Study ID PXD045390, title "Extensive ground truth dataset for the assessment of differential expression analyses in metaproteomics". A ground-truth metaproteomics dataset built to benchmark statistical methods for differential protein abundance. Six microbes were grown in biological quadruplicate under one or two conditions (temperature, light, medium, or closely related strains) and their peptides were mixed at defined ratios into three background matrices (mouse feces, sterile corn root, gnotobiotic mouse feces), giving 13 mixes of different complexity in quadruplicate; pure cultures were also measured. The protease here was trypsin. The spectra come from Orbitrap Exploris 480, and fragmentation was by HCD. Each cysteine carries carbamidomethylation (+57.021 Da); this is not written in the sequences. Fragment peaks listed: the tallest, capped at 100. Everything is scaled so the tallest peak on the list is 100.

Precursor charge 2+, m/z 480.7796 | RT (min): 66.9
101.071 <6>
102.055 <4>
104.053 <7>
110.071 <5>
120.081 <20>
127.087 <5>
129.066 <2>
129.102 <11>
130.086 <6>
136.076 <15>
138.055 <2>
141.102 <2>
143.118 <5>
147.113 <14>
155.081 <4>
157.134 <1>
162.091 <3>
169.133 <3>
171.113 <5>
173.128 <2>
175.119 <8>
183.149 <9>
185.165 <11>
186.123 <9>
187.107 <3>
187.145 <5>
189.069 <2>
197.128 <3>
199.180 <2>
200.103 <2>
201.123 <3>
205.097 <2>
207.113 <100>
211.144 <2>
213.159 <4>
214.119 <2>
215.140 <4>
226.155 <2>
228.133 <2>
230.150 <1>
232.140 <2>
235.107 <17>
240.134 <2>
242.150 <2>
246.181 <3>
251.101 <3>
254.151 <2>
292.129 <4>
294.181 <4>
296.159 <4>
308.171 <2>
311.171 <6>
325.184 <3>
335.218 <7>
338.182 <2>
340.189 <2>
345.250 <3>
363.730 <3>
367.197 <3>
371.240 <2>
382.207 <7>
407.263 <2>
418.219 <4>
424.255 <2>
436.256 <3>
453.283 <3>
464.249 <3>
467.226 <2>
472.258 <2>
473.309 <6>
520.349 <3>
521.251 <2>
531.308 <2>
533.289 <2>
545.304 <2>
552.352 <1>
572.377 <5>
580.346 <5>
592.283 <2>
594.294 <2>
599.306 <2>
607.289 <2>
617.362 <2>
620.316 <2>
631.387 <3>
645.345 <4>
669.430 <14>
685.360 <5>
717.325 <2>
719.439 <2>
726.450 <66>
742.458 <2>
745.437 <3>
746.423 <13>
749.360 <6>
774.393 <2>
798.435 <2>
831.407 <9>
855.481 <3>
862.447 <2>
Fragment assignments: Imm-Q 101.07 | Imm-F 120.08 | int GP-28 127.09 | y1-18 129.10 | y1-17 130.09 | y1 147.11 | int GP 155.08 | int PV-28 169.13 | int PV 197.13 | int FG 205.10 | a2 207.11 | int VQ 228.13 | b2 235.11 | y2 246.18 | int GPV 254.15 | b3 292.13 | y6(2+) 335.22 | y3 345.25 | y7(2+) 363.73 | int GPVQ 382.21 | int PVQV 424.26 | y4 473.31 | y5 572.38 | y6 669.43 | y7 726.45
Assignment: SFGPVQVVK
Reliability: 99%
PTMs: none; Formula: C45H73N11O12; Precursor mass error: +0.7 ppm; Backbone bonds with an ion: 7 of 8; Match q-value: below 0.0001